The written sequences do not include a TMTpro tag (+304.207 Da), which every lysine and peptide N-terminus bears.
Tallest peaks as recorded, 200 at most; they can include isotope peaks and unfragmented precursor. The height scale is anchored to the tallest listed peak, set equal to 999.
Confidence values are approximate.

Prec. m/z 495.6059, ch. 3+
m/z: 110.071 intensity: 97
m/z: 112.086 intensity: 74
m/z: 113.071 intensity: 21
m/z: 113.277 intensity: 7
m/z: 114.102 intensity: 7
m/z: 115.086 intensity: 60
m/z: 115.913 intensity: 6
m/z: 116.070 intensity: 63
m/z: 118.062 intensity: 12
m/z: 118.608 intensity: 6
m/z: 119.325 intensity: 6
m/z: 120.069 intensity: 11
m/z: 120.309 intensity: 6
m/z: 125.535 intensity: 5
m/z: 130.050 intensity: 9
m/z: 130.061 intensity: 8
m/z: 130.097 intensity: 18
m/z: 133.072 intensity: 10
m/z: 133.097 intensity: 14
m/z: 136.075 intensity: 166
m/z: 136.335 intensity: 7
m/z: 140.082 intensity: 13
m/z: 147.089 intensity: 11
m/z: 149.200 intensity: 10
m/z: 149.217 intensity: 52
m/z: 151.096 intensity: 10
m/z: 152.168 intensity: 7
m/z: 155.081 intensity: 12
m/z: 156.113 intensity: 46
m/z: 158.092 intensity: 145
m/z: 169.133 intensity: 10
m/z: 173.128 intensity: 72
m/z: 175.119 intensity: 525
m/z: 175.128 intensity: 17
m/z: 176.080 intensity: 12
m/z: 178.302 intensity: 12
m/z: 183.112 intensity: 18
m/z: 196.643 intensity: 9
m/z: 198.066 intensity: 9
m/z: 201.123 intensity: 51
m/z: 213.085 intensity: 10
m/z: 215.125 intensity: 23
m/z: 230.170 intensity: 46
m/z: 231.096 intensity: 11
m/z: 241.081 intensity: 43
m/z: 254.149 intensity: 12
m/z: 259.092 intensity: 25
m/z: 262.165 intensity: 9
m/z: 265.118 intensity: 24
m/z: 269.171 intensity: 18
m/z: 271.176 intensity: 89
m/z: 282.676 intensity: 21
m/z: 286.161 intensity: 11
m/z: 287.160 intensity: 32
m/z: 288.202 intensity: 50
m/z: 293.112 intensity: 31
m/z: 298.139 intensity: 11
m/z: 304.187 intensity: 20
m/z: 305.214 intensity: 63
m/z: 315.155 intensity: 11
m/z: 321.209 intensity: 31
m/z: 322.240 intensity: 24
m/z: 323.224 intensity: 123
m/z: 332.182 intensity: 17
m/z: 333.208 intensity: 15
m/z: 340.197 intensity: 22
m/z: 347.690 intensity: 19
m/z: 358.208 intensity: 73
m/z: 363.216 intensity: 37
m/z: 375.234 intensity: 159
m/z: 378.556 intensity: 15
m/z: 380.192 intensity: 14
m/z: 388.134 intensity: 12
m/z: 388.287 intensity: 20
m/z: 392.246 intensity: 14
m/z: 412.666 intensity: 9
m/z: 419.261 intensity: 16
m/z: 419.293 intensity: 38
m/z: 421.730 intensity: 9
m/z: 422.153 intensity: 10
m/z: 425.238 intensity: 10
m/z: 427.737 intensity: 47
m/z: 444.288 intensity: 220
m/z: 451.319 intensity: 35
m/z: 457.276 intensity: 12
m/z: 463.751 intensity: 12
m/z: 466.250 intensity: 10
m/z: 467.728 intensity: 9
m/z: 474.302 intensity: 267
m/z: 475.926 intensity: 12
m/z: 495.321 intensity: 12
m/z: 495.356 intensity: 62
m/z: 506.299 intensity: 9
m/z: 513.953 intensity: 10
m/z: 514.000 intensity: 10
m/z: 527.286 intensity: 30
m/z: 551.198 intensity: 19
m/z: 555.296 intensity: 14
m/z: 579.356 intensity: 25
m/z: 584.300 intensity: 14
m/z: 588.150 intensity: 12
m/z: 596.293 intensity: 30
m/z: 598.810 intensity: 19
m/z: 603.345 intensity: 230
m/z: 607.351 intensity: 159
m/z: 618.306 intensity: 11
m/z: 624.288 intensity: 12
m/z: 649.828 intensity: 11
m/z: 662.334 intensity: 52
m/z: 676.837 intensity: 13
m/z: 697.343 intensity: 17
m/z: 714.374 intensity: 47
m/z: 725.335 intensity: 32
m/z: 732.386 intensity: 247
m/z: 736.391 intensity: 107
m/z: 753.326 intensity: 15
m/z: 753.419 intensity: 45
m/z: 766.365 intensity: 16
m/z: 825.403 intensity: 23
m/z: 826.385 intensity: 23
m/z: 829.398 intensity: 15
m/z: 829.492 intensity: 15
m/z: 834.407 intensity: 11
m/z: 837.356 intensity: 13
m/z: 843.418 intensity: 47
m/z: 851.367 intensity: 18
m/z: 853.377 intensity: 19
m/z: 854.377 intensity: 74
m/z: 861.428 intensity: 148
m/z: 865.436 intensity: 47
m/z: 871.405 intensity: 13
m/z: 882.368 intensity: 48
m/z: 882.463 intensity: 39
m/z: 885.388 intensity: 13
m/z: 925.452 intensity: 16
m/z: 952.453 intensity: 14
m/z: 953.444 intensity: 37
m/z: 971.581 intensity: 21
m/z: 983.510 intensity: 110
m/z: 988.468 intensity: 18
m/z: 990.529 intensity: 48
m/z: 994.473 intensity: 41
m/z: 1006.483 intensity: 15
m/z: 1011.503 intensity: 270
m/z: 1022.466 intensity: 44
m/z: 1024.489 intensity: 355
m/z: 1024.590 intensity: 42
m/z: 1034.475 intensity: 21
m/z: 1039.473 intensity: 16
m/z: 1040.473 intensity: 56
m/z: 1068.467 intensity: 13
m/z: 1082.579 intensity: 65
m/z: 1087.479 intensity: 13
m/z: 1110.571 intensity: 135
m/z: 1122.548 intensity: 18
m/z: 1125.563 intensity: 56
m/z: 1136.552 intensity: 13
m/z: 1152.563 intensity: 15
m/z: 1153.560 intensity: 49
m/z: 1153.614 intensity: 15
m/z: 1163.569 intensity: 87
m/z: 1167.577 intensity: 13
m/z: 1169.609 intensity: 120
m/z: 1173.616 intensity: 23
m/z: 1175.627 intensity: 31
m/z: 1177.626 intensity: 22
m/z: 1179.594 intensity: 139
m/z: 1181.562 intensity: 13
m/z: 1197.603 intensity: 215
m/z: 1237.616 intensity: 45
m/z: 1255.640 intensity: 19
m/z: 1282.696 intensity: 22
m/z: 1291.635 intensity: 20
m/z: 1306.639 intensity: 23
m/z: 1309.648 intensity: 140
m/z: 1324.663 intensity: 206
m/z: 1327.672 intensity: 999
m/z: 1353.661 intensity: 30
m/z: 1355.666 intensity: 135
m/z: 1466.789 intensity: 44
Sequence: RYEEEVSLR
Match confidence: secure
Alternatives: nothing close
Elemental formula: C58[13C]7H106N16[15N]2O21
Monoisotopic mass: 1483.7955 Da
Precursor mass error: +0.2 ppm
Matched intensity: 49%
Cleavages seen: 8 of 8
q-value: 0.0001
Order not fixed by the main ion series: none
What each peak is: imm R-NH3 at 112.086, imm Y at 136.075, y1-NH3 at 158.092, SL-CO internal at 173.128, y1 at 175.119, SL-H2O internal at 183.112, SL internal at 201.123, EE-CO internal at 231.096, EE-H2O internal at 241.081, EE internal at 259.092, YE-CO internal at 265.118, y2-NH3 at 271.176, y2 at 288.202, YE internal at 293.112, cleaved tag at 305.214, y3-NH3 at 358.208, y3 at 375.234, EEE internal at 388.134, YEE internal at 422.153, y4-NH3 at 457.276, y4 at 474.302, YEEE internal at 551.198, y5 at 603.345, b2-NH3 at 607.351, y6-H2O at 714.374, y6 at 732.386, b3-NH3 at 736.391, b3 at 753.419, y7-H2O at 843.418, y7 at 861.428, b4-NH3 at 865.436, b4 at 882.463, a5 at 983.510, b5-NH3 at 994.473, y8-H2O at 1006.483, b5 at 1011.503, y8 at 1024.489, a6 at 1082.579, b6 at 1110.571, a7 at 1169.609, b7-H2O at 1179.594, b7 at 1197.603

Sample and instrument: Species sampled: Mus musculus. Sample conditions: strain: C57BL/6J; genotype: wild type; mixed in run: ages 6, 15, 24 and 30 months. Proteolysis: trypsin. Instrument for these spectra: Orbitrap Fusion Lumos.